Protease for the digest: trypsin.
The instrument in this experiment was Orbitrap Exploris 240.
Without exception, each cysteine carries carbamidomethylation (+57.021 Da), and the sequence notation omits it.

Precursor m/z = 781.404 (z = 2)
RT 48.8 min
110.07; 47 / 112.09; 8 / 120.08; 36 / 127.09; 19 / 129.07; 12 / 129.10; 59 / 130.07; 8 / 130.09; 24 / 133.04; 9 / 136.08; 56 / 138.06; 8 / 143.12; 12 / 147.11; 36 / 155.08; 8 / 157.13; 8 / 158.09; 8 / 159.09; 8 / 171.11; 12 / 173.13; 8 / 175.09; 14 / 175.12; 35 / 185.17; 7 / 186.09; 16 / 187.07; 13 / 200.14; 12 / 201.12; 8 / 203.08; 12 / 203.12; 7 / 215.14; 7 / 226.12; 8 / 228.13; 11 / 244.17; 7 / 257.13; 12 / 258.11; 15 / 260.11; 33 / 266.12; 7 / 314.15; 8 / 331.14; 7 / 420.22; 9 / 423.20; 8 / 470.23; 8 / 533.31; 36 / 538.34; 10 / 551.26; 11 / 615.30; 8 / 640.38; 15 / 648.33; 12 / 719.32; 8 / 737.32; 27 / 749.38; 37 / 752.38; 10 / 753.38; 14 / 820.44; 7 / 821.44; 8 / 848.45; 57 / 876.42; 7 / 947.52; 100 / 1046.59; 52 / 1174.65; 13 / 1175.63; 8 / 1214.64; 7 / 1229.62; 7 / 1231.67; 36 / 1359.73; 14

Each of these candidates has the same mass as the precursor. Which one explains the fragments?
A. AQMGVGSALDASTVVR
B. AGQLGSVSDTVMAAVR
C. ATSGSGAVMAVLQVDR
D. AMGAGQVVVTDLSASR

Best fit: D

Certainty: 99%
Assignments:
947.52 → y9
848.45 → y8
1046.59 → y10
749.38 → y7
1231.67 → y12
533.31 → y5
175.12 → y1
260.11 → b3
186.09 → internal GQ
1359.73 → y14
175.09 → a2
1174.65 → y11
203.08 → b2
129.07 → internal GA
257.13 → internal AGQ
200.14 → internal QV-CO
648.33 → y6
228.13 → internal QV
420.22 → y4
314.15 → internal GAGQ
615.30 → b7
201.12 → internal VT
173.13 → internal VT-CO
158.09 → y1-NH3
112.09 → imm R-NH3
331.14 → b4
1214.64 → y12-NH3
1229.62 → b13